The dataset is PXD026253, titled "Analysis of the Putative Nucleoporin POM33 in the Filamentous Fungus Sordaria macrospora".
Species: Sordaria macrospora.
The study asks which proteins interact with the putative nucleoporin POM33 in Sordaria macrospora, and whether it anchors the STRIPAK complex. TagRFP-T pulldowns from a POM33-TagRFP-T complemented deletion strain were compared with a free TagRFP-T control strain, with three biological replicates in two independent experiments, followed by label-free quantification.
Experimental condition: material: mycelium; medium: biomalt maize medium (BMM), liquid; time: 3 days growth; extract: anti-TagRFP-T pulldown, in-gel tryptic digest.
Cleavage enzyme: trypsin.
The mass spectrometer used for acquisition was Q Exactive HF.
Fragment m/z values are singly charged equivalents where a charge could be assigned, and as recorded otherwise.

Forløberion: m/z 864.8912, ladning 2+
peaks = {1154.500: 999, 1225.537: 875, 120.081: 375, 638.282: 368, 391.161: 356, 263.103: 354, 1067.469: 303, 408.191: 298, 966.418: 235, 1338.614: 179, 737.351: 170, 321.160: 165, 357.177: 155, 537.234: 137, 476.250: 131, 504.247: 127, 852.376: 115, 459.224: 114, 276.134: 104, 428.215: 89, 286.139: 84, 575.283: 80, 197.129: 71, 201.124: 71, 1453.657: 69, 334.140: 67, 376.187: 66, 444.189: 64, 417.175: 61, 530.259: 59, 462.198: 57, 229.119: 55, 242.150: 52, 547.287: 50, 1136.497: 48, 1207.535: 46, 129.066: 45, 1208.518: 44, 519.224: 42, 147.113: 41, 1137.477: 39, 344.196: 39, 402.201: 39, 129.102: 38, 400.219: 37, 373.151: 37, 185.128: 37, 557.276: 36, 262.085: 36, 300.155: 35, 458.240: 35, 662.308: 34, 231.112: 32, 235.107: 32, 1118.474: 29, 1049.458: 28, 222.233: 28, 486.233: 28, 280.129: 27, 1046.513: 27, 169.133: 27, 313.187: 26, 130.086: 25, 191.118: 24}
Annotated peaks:
1154.500 → y10
1225.537 → y11
120.081 → imm F
638.282 → y5
391.161 → b4
263.103 → int. FD
1067.469 → y9
408.191 → y3
966.418 → y8
1338.614 → y12
737.351 → y6
321.160 → y2
537.234 → y4
476.250 → a5
504.247 → b5
852.376 → y7
276.134 → b3
575.283 → b6
201.124 → int. VT
1453.657 → y13
334.140 → int. AFD
376.187 → int. FDL
229.119 → int. DL
547.287 → a6
1136.497 → y10-H2O
1207.535 → y11-H2O
129.066 → b2
1208.518 → y11-NH3
519.224 → y4-H2O
147.113 → y1
1137.477 → y10-NH3
129.102 → y1-H2O
373.151 → b4-H2O
185.128 → int. LA
557.276 → b6-H2O
262.085 → int. SC(+71.04)
300.155 → int. DLA
235.107 → int. FD-CO
1049.458 → y9-H2O
486.233 → b5-H2O
130.086 → y1-NH3
Best match: GAFDLASTNDVTESC(+71.04)K (prob. 90%)
Modified residues: propionamide on C15; Molecular formula: C71H113N19O29S; Calculated mass: 1727.7672 Da; Intensity explained: 84%; Backbone bonds with an ion: 14 of 15; Protein's organism: Sordaria macrospora; Observed mass: 1727.768 Da; Stretches of unproven order: G1-A2